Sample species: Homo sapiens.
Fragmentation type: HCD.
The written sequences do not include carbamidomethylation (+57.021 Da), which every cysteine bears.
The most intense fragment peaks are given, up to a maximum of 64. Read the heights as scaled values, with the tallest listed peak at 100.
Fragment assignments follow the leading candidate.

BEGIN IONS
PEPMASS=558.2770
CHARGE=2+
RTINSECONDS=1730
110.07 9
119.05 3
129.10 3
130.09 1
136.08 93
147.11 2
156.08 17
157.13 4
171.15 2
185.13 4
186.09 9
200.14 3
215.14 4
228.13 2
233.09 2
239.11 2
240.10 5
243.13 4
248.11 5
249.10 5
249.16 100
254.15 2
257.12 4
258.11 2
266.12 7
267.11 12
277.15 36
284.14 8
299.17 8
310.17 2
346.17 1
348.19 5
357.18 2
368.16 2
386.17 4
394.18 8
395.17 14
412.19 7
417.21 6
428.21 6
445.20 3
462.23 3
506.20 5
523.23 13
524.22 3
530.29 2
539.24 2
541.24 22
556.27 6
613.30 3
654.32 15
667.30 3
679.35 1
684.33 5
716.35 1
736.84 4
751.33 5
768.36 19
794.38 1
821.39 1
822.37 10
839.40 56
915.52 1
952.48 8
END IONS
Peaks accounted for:
m/z 156.08: y1 +H
m/z 284.14: y2 +Q
m/z 412.19: y3 +Q
m/z 541.24: y4 +E
m/z 654.32: y5 +I
m/z 768.36: y6 +N
m/z 839.40: y7 +A
m/z 952.48: y8 +L
m/z 277.15: b2 +YL
m/z 348.19: b3 +A
m/z 462.23: b4 +N
m/z 266.12: y2-H2O
m/z 267.11: y2-NH3
m/z 394.18: y3-H2O
m/z 395.17: y3-NH3
m/z 523.23: y4-H2O
m/z 751.33: y6-NH3
m/z 821.39: y7-H2O
m/z 822.37: y7-NH3
m/z 249.16: a2
m/z 157.13: internal LA-CO
m/z 185.13: internal LA
m/z 186.09: internal AN
m/z 200.14: internal NI-CO
m/z 215.14: internal IE-CO
m/z 228.13: internal NI
m/z 240.10: internal EQ-H2O
m/z 243.13: internal IE
m/z 257.12: internal QQ
m/z 258.11: internal EQ
m/z 299.17: internal LAN
m/z 357.18: internal NIE
m/z 368.16: internal EQQ-H2O
m/z 386.17: internal EQQ
m/z 428.21: internal ANIE
m/z 110.07: imm H
m/z 136.08: imm Y
Best hit: YLANIEQQH (0.99)
Modified residues: none | Molecular formula: C49H74N14O16 | Theoretical neutral mass: 1114.5407 Da | Mass error: -1.1 ppm | Share of listed intensity explained: 87% | Bond coverage: 8 of 8 | Protein's organism: Homo sapiens | Observed mass: 1114.539 Da